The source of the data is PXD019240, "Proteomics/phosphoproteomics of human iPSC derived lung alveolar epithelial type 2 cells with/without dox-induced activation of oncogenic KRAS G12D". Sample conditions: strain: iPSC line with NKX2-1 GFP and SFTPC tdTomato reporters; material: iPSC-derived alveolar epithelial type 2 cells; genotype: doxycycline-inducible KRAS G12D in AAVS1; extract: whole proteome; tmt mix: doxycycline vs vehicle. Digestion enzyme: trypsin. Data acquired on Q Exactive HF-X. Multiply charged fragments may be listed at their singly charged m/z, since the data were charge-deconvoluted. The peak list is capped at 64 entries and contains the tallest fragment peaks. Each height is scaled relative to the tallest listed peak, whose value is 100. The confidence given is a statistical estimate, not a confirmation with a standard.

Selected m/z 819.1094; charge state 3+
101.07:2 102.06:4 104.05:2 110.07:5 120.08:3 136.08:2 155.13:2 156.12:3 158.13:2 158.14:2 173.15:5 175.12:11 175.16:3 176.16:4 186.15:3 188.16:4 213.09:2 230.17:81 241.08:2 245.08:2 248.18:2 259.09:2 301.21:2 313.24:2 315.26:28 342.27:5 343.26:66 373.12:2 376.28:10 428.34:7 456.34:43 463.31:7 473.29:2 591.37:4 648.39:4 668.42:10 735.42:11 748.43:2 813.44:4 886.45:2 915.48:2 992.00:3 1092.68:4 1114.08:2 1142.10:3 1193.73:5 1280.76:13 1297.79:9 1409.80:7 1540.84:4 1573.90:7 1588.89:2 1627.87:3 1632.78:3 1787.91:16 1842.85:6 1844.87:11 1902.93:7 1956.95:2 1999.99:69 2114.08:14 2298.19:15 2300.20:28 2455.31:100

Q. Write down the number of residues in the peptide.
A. Residues: 16.

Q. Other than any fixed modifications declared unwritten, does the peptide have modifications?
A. Yes; a TMT 6/10/11-plex tag on the N-terminus, carbamidomethylation on C5, a TMT 6/10/11-plex tag on K11 and a TMT 6/10/11-plex tag on K16.

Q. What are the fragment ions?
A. 376.28 y1+, 463.31 y2+, 591.37 y3+, 648.39 y4+, 735.42 y5+, 1092.68 y6+, 1193.73 y7+, 1280.76 y8+, 1409.80 y9+, 1540.84 y10+, 1627.87 y11+, 1787.91 y12+, 1902.93 y13+, 1999.99 y14+, 343.26 b1+, 456.34 b2+, 668.42 b4+, 915.48 b6+, 315.26 a1+, 428.34 a2+, 813.44 prec-NH3+++, 2455.31 prec+, 213.09 int(PD), 373.12 int(PDC[Carbamidomethyl]), 101.07 imm(Q), 102.06 imm(E), 104.05 imm(M), 230.17 tag ion

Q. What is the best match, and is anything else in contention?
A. [TMT6plex]-IIPDC[Carbamidomethyl]SMESTK[TMT6plex]SGQSK[TMT6plex]
Posterior probability: 0.99

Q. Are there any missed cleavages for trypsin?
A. Cleavage was missed after K11, for a total of 1.